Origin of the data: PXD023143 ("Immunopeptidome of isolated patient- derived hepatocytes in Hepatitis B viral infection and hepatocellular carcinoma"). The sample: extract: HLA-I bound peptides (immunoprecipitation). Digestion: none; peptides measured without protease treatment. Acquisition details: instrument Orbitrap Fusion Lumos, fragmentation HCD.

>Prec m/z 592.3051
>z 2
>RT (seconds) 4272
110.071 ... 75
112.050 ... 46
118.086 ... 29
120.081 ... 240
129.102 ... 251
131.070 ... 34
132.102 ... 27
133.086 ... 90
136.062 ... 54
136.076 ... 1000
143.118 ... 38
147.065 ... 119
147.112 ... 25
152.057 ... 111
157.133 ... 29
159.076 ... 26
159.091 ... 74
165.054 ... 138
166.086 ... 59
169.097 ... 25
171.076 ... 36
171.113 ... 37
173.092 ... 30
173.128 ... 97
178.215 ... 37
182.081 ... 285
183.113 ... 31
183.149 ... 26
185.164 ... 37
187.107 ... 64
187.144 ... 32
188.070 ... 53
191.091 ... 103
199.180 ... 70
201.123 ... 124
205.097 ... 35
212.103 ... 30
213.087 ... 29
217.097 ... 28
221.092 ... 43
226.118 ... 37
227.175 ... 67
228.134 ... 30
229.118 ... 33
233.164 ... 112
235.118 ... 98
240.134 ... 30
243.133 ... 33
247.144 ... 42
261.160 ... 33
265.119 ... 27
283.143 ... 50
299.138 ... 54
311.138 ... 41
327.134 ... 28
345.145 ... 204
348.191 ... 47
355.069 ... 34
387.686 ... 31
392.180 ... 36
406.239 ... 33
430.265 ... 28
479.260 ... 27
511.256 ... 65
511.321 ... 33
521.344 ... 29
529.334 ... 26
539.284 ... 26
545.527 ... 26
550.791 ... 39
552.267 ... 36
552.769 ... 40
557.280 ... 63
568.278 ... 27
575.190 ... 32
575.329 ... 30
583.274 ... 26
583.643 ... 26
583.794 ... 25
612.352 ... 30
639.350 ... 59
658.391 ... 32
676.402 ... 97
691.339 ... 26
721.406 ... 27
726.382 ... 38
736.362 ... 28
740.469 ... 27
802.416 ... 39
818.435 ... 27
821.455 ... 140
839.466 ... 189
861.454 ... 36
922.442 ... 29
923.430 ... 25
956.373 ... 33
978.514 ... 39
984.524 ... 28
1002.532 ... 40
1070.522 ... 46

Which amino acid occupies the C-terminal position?
Residue: tyrosine (Y).

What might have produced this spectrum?
LSKTVFYYY [secure]

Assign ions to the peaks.
136.076,immonium Y
182.081,y(1)
120.081,immonium F
345.145,y(2)
839.466,b(7)
821.455,b(7)-H2O
201.123,b(2)
173.128,a(2)
676.402,b(6)
511.256,int(TVFY)
283.143,int(FY-CO)
348.191,int(TVF)
1070.522,y(8)
247.144,int(VF)
311.138,int(FY)
1002.532,b(8)
511.321,b(5)-H2O
658.391,b(6)-H2O
183.113,b(2)-H2O
984.524,b(8)-H2O
327.134,y(2)-H2O
430.265,b(4)
529.334,b(5)
583.794,precursor-NH3^2+

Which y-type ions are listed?
y1, y2 and y8.